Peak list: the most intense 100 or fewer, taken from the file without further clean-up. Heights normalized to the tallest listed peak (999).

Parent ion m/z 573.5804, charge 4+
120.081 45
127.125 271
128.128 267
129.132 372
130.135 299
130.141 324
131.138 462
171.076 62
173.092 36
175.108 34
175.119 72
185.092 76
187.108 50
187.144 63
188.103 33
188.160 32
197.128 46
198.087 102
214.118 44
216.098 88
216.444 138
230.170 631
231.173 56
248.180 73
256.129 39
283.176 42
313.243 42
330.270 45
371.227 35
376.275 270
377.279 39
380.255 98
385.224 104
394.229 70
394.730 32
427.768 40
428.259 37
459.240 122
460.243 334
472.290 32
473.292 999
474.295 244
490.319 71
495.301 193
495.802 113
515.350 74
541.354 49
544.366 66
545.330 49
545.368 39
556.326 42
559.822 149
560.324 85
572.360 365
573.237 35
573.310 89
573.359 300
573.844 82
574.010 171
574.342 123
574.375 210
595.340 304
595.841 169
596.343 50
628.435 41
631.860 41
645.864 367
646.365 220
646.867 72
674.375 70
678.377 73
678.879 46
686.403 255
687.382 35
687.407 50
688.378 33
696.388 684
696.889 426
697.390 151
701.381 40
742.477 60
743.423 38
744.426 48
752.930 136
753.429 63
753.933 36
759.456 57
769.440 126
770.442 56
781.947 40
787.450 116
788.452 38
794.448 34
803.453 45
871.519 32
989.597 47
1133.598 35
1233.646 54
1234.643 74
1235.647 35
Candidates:
* K[TMT6plex]DVNTLTTAETENLRK[TMT6plex] - confident
Molecular formula: C92[13C]8H173N25[15N]2O33
Intensity explained: 72%
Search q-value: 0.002
Precursor neutral mass: 2290.292 Da
Fragment ions:
ion	m/z
y1	376.275
y4++	380.255
y6	989.597
y6++	495.301
y7++	559.822
y8++	595.340
y9++	645.864
y10++	696.388
y11++	752.930
y12++	803.453
b2	473.292
b4	686.403
b5	787.450
b5++	394.229
y2-NH3	515.350
y3-NH3	628.435
y4-NH3	742.477
y5-NH3	871.519
y10-H2O++	687.382
y12-H2O++	794.448
b5-H2O	769.440
b5-H2O++	385.224
a1	330.270
a3	544.366
a5	759.456
int. TA	173.092
int. NT-CO	188.103
int. NT-H2O	198.087
int. VN	214.118
int. NT	216.098
whole tag	230.170
tag reporter	127.125
tag reporter	128.128
tag reporter	129.132
tag reporter	130.135
tag reporter	130.141
tag reporter	131.138
whole tag M+1	231.173
y1 M+1	377.279
b5++ M+1	394.730
b2 M+1	474.295
y6++ M+1	495.802
a3 M+1	545.368
y7++ M+1	560.324
y8++ M+1	595.841
y8++ M+2	596.343
y9++ M+1	646.365
y9++ M+2	646.867
b4 M+1	687.407
y10++ M+1	696.889
y10++ M+2	697.390
y11++ M+1	753.429
y11++ M+2	753.933
b5-H2O M+1	770.442
b5 M+1	788.452

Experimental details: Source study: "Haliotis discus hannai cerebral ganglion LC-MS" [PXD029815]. In terms of species, the sample is from Haliotis discus hannai. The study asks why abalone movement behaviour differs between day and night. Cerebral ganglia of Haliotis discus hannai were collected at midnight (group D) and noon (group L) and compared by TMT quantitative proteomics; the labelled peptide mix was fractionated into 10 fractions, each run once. Conditions of this sample: run type: fraction series; material: cerebral ganglion; time of day: 00:00 (group D) and 12:00 (group L) mixed in TMT set. The peptides come from proteins digested with trypsin. Acquisition: HCD on LTQ FT.